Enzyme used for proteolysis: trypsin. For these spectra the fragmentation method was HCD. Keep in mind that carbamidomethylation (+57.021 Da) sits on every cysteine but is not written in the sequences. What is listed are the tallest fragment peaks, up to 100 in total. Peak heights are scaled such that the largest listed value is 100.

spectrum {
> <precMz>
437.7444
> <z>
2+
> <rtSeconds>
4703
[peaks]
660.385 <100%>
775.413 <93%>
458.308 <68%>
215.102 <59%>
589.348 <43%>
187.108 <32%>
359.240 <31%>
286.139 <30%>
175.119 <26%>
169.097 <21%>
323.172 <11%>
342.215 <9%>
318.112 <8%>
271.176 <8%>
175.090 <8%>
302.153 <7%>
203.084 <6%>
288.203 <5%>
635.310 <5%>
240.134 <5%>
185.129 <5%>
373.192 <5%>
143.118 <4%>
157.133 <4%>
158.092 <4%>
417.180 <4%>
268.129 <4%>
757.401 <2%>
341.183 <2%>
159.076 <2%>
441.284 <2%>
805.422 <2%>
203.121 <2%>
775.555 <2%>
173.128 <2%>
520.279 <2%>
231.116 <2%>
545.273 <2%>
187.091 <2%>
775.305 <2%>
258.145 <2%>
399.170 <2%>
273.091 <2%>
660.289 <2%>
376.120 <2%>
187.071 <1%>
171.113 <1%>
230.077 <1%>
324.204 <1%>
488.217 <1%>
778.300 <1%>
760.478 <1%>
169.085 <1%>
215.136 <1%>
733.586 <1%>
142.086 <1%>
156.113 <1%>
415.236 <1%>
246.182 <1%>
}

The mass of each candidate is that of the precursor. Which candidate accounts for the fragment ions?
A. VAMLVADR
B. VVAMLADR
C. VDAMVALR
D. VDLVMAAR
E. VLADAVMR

The answer is C.

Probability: 99%
Matched peaks:
175.12  y1 +R
288.20  y2 +L
359.24  y3 +A
458.31  y4 +V
589.35  y5 +M
660.39  y6 +A
775.41  y7 +D
215.10  b2 +VD
286.14  b3 +A
417.18  b4 +M
158.09  y1-NH3
271.18  y2-NH3
342.22  y3-NH3
441.28  y4-NH3
757.40  y7-H2O
268.13  b3-H2O
399.17  b4-H2O
187.11  a2
258.15  a3
143.12  int VA-CO
157.13  int AL-CO
159.08  int DA-CO
171.11  int VA
175.09  int AM-CO
185.13  int AL
187.07  int DA
203.08  int AM
203.12  int MV-CO
231.12  int MV
302.15  int AMV
318.11  int DAM
373.19  int AMVA
415.24  int MVAL